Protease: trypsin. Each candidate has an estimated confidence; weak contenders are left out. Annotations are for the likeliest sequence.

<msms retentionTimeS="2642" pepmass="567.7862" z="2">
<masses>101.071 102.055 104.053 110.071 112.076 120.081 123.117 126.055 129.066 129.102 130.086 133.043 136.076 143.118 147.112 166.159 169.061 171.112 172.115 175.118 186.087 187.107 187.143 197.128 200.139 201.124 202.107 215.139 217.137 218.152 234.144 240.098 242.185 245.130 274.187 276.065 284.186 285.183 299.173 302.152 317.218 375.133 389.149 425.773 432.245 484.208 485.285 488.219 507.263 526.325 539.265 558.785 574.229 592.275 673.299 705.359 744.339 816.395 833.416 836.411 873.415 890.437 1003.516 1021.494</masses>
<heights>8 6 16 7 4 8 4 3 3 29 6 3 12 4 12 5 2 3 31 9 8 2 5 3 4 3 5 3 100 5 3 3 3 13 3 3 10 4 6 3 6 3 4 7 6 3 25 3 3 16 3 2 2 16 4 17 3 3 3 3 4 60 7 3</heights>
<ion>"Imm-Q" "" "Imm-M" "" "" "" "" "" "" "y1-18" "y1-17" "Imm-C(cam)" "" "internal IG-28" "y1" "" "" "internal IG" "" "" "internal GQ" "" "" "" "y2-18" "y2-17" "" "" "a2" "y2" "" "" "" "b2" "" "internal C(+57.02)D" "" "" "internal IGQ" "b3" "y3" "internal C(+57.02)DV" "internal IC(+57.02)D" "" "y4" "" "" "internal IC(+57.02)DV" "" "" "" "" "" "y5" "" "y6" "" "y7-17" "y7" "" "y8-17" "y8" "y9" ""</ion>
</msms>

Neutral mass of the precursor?
The calculation (m/z − 1.00728) × 2 returns 1133.558 Da.

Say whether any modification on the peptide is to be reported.
Yes; carbamidomethylation on C6.

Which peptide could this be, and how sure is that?
MIGQIC(+57.02)DVAK
Estimated confidence: 0.99

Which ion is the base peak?
Ion: a2. m/z: 217.137. Corresponds to the first 2 residues (MI), charge 1+, minus CO.

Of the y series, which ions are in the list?
y1, y2, y3, y4, y5, y6, y7, y8 and y9.

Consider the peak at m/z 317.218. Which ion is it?
mz=317.218; ion=y3; description=the last 3 residues (VAK), charge 1+

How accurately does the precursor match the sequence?
Calculated m/z: 567.7859; error: +0.5 ppm.